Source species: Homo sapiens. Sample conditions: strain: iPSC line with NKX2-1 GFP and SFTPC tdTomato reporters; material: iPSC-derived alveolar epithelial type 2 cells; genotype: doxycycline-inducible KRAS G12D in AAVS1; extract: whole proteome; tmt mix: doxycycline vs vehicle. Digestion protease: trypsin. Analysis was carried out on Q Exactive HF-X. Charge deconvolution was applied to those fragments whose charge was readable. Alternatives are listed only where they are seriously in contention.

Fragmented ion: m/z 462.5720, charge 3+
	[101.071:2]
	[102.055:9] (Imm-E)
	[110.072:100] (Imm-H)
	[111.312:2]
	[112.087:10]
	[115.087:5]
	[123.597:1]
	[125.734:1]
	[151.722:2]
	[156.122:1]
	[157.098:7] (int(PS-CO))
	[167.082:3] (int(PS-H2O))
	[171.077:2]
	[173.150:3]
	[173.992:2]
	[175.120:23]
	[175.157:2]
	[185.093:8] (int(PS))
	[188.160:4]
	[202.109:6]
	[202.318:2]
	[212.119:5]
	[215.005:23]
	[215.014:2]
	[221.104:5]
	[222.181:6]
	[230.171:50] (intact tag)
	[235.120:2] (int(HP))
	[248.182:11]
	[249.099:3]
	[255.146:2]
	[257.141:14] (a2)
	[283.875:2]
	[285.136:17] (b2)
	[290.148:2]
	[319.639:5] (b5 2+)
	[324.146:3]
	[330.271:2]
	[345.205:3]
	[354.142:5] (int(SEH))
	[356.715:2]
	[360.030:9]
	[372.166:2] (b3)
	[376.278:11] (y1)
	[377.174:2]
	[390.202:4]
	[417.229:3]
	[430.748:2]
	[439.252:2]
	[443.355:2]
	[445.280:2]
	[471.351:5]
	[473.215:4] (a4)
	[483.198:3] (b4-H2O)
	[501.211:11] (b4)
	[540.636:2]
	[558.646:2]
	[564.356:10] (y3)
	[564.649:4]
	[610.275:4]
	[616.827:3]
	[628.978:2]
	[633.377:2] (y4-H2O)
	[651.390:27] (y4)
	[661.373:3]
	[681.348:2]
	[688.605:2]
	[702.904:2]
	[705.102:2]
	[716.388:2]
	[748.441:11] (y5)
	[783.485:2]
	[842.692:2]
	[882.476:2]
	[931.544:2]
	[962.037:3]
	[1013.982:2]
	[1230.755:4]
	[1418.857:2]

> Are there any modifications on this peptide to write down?
Yes, list a TMT 6/10/11-plex tag on K10.

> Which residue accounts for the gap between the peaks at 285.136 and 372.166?
Difference 87.030, in line with serine (S) (residue mass 87.032).

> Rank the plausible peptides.
HFSEHPSTSK[TMT6plex]
How sure: 99%

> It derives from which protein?
17S U2 SnRNP complex component HTATSF1 (HTATSF1, O43719), residues 401 to 410.

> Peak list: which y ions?
y1, y3, y4 and y5.

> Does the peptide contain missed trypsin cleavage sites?
Zero.